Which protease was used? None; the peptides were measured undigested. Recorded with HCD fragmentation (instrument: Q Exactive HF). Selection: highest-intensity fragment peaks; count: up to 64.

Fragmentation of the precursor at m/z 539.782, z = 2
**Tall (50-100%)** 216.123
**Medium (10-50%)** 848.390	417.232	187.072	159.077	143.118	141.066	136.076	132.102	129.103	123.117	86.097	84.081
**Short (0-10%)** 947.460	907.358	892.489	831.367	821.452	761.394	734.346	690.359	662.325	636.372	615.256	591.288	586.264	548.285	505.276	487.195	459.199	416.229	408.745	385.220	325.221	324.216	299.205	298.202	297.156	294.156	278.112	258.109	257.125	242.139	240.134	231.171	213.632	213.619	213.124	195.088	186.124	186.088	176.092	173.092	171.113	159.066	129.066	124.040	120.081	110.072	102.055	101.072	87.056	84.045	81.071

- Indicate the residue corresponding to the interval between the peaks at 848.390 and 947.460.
  The step is 99.070; valine (V) has residue mass 99.068 and matches it.

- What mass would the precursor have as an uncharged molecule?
  (m/z − 1.00728) × 2 = 1077.549 Da.

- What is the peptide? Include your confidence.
  * GEAGQKYNVL (99%)

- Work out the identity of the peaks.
  y1+ = 132.10, y2+ = 231.17, y5+ = 636.37, y7+ = 821.45, y8+ = 892.49, b2+ = 187.07, b3+ = 258.11, b7+ = 734.35, b8+ = 848.39, b9+ = 947.46, b8-NH3+ = 831.37, a2+ = 159.08, internal-AGQ = 257.13, internal-AGQK = 385.22, internal-KYNV = 505.28, immonium E-H2O = 84.05, immonium K-NH3 = 84.08, immonium L/I = 86.10, immonium N = 87.06, immonium Q = 101.07, immonium E = 102.06, immonium Y = 136.08

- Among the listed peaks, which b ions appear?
  b2, b3, b7, b8 and b9.